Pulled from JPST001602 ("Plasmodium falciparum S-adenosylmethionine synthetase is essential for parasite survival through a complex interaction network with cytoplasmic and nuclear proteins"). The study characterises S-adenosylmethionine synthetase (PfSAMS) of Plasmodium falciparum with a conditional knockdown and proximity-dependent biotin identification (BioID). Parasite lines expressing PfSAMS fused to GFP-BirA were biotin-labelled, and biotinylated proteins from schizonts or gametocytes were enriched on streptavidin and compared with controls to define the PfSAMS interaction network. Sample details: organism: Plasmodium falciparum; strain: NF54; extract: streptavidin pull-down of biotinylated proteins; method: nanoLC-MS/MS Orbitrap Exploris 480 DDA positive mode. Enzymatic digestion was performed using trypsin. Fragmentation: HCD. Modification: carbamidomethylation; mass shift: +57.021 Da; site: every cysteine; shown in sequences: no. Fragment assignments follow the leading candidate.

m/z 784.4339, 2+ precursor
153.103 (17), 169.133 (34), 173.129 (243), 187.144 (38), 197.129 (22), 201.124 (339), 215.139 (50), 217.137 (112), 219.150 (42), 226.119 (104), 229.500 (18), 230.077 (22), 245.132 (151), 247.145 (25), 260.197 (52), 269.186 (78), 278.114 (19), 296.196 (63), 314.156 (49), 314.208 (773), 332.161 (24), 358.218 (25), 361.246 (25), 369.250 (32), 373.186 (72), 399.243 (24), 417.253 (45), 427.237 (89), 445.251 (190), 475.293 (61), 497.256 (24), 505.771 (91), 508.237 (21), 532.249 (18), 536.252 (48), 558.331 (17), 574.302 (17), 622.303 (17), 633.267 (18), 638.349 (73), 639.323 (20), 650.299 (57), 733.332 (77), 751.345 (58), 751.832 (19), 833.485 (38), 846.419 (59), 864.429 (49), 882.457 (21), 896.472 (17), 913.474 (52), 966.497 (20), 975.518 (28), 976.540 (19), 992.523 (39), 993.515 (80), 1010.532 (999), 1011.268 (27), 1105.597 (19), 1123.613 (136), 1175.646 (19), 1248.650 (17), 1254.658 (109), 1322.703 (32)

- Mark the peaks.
  260.197 (y2); 361.246 (y3); 475.293 (y4); 638.349 (y5); 913.474 (y7); 1010.532 (y8); 505.771 (y8++); 1123.613 (y9); 1254.658 (y10); 201.124 (b2); 314.208 (b3); 445.251 (b4); 558.331 (b5); 992.523 (y8-H2O); 993.515 (y8-NH3); 497.256 (y8-NH3++); 1105.597 (y9-H2O); 296.196 (b3-H2O); 427.237 (b4-H2O); 173.129 (a2); 417.253 (a4); 187.144 (int. TI-CO); 197.129 (int. TI-H2O); 215.139 (int. TI); 217.137 (int. IM-CO); 226.119 (int. PQ); 245.132 (int. IM); 278.114 (int. YN); 358.218 (int. LIM); 373.186 (int. PQF); 536.252 (int. PQFY); 650.299 (int. PQFYN); 751.345 (int. PQFYNT)

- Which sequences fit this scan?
  SLIMIPQFYNTIK
Conf.: near certain, 99%